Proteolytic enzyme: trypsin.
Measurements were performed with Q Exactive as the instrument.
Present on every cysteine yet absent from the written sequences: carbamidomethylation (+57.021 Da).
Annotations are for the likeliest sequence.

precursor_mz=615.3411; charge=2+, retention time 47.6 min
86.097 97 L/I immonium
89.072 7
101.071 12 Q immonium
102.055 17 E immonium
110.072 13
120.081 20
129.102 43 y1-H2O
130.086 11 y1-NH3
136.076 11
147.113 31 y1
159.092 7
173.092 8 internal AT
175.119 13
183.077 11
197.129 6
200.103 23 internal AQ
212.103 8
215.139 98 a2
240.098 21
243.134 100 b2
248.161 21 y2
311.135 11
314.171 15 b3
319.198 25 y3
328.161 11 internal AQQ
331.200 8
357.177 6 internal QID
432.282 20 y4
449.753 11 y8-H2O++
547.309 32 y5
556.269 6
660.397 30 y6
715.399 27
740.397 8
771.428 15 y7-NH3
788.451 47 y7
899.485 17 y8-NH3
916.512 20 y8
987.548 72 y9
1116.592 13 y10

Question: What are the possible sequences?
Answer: LEAQQIDIATK, probability 99%

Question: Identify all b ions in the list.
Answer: b2 and b3.

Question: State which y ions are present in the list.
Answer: y1, y2, y3, y4, y5, y6, y7, y8, y9 and y10.